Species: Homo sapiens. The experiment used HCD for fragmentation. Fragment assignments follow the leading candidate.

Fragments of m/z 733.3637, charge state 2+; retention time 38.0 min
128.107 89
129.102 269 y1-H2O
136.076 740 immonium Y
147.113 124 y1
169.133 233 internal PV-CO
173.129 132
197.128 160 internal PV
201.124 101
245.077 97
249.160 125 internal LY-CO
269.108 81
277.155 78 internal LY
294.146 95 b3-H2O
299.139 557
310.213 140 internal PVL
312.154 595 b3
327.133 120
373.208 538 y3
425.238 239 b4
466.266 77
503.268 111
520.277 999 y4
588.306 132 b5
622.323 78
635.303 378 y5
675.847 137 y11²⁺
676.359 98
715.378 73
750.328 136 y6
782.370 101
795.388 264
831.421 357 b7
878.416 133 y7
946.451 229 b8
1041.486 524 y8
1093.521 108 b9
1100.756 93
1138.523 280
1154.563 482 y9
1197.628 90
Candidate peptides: {"DPVLYKDDFPEK": "99%"}
Chemical formula: C68H100N14O22 | Calculated monoisotopic mass: 1464.7137 Da | Precursor mass error: -0.6 ppm | Explained intensity: 74% | Precursor neutral mass: 1464.713 Da